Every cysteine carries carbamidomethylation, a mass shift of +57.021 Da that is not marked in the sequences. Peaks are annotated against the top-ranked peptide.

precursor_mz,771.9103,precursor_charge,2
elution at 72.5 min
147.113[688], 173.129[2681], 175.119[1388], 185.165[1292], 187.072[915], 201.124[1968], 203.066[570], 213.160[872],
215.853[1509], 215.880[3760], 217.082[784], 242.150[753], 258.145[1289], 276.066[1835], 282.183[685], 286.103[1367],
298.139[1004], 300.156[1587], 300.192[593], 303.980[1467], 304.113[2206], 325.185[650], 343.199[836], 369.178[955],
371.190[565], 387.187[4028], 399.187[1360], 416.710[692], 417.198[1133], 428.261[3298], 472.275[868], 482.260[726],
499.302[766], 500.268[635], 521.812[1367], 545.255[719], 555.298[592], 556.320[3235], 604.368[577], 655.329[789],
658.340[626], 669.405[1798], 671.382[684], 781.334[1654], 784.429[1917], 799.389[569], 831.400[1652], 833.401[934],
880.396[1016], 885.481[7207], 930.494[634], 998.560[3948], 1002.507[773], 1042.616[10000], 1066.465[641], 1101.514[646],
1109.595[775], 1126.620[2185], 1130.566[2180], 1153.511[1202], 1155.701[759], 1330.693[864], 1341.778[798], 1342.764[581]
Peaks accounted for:
885.481 → y9
387.187 → TDLG internal
998.560 → y10
428.261 → y4
556.320 → y6
304.113 → b3
1126.620 → y11
784.429 → y8
669.405 → y7
175.119 → y1
286.103 → b3-H2O
399.187 → b4-H2O
417.198 → b4
343.199 → TLQ internal
1109.595 → y11-NH3
499.302 → y5
242.150 → LGA internal
545.255 → b5
325.185 → APGV internal
658.340 → b6
555.298 → y11-NH3^2
203.066 → b2
Sequences that fit:
* SDTLQITDLGAPGVR, very strong
Theoretical neutral mass: 1541.8049 Da | Error: +0.7 ppm | Intensity explained: 43% | Bond coverage: 11 of 14 | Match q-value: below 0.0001 | Taxon: Bos taurus | Order taken from the database: S1-D2, P12-V14

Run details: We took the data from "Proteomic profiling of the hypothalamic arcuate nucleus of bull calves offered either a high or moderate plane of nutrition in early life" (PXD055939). Origin (species): Bos taurus. Recorded for this sample: material: hypothalamic arcuate nucleus. Digestion enzyme: trypsin. Spectra were acquired by HCD fragmentation; the instrument was Q Exactive HF.